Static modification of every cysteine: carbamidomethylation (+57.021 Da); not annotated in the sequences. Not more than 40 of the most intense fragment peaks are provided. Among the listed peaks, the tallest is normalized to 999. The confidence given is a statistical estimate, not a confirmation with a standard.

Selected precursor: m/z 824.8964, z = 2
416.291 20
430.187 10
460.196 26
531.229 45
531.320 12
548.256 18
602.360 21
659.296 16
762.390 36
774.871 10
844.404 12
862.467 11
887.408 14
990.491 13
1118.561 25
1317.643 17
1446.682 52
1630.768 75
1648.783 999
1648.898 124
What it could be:
1) TTEQAQEVCADIRK (prob. 99%)
Modifications: only the fixed ones | Formula: C66H113N21O26S | Monoisotopic mass: 1647.7886 Da | Intensity explained: 83% | Bonds covered: 9 of 13 | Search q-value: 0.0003 | Observed mass: 1647.778 Da | Termini: one end was not made by the enzyme
Peak labels:
416.291 20 y3
430.187 10 unknown
460.196 26 b4
531.229 45 b5
531.320 12 y4
548.256 18 unknown
602.360 21 y5
659.296 16 b6
762.390 36 y6
774.871 10 unknown
844.404 12 unknown
862.467 11 unknown
887.408 14 b8
990.491 13 y8
1118.561 25 y9
1317.643 17 y11
1446.682 52 y12
1630.768 75 unknown
1648.783 999 parent
1648.898 124 unknown

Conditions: The protease used was trypsin.